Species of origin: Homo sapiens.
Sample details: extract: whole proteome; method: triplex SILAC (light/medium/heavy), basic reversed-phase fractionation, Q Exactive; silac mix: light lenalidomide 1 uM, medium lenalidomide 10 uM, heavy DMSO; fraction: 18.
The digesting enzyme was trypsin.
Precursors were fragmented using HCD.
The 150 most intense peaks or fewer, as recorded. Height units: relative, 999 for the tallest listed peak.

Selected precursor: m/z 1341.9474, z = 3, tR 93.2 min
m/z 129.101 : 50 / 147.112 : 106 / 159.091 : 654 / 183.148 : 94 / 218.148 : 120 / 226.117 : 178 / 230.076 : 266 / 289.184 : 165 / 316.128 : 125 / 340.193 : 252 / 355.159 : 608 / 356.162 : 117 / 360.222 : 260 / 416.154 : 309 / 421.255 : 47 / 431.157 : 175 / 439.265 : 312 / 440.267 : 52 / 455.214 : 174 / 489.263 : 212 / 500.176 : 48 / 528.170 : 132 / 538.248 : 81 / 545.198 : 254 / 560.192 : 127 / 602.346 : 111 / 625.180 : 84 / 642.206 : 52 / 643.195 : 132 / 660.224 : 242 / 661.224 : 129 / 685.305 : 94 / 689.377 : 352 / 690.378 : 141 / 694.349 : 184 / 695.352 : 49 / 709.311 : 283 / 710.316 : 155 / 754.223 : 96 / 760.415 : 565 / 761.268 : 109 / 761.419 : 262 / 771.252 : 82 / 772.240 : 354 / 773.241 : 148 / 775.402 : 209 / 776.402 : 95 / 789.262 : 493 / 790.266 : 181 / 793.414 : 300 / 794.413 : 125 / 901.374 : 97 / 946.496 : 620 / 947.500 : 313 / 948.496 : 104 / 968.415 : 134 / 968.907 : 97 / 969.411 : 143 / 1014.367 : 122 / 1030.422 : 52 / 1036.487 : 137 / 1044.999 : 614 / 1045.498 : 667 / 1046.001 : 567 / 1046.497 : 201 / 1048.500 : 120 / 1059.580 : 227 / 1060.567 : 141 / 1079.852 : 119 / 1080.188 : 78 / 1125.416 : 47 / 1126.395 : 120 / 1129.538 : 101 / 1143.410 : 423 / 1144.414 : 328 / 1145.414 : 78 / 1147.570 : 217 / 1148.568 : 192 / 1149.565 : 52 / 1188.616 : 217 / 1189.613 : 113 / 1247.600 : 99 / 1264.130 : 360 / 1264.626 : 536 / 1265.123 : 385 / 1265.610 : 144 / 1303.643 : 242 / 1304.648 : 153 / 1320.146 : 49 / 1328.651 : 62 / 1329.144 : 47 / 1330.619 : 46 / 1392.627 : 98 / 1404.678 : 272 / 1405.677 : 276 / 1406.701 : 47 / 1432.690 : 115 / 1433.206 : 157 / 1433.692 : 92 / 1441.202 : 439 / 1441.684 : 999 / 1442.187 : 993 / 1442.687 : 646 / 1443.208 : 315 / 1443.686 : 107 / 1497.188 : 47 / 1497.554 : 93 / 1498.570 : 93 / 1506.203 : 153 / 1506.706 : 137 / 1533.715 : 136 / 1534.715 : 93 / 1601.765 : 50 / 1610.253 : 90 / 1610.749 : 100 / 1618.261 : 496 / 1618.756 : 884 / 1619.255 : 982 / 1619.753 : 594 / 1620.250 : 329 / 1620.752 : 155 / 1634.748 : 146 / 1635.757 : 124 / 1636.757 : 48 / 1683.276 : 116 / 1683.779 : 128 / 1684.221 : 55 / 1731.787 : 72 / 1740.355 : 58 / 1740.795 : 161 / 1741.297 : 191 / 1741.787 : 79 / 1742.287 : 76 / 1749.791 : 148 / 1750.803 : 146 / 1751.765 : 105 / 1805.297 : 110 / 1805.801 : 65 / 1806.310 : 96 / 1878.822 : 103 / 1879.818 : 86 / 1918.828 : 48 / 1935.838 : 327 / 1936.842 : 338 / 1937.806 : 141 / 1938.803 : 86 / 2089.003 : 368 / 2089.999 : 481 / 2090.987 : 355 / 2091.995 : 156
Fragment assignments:
  129.101 y1-H2O
  147.112 y1
  159.091 imm W
  218.148 y2
  226.117 internal PQ
  230.076 b2
  289.184 y3
  316.128 internal WE
  340.193 internal PNK
  355.159 internal EPQ
  356.162 internal EPQ iso1
  360.222 y4
  416.154 b3
  431.157 internal WED
  439.265 internal PNKV
  440.267 internal PNKV iso1
  455.214 internal PLED
  489.263 y5
  528.170 b4-NH3
  545.198 b4
  560.192 internal WEDE
  602.346 y6
  642.206 b5-H2O
  643.195 b5-NH3
  660.224 b5
  661.224 b5 iso1
  685.305 internal PLEDTE
  689.377 y7
  690.378 y7 iso1
  694.349 y13-NH3²⁺
  709.311 internal PQEPQE
  710.316 internal PQEPQE iso1
  760.415 y8
  761.268 a6
  761.419 y8 iso1
  771.252 b6-H2O
  772.240 b6-NH3
  773.241 b6-NH3 iso1
  789.262 b6
  790.266 b6 iso1
  946.496 y9
  947.500 y9 iso1
  948.496 y9 iso2
  968.415 b16²⁺
  1014.367 b8
  1036.487 y19-NH3²⁺
  1044.999 y19²⁺
  1045.498 y19²⁺ iso1
  1046.001 y19²⁺ iso2
  1046.497 y19²⁺ iso3
  1059.580 y10
  1125.416 b9-H2O
  1126.395 b9-NH3
  1143.410 b9
  1144.414 b9 iso1
  1145.414 b9 iso2
  1188.616 y11
  1189.613 y11 iso1
  1264.130 y23²⁺
  1264.626 y23²⁺ iso1
  1265.123 y23²⁺ iso2
  1303.643 y12
  1304.648 y12 iso1
  1320.146 y24-NH3²⁺
  1328.651 y24²⁺
  1329.144 y24²⁺ iso1
  1404.678 y13
  1405.677 y13 iso1
  1432.690 y26-NH3²⁺
  1441.202 y26²⁺
  1497.188 y27-NH3²⁺
  1497.554 b12
  1533.715 y14
  1534.715 y14 iso1
  1618.261 y29²⁺
  1618.756 y29²⁺ iso1
  1619.255 y29²⁺ iso2
  1619.753 y29²⁺ iso3
  1731.787 y16-H2O
  1749.791 y16
  1750.803 y16 iso1
  1878.822 y17
  1879.818 y17 iso1
  1918.828 b16-NH3
  1935.838 b16
  1936.842 b16 iso1
  2089.003 y19
  2089.999 y19 iso1
  2090.987 y19 iso2
  2091.995 y19 iso3
Best hit: DNWEDEPQEPQEPNKVPLEDTETDELWASLEAAAK
Assignment confidence: almost certain, 99%
Mods: none | Explained intensity: 71% | Backbone bonds with an ion: 26 of 34 | Protein's organism: Homo sapiens | Neutral mass: 4022.820 Da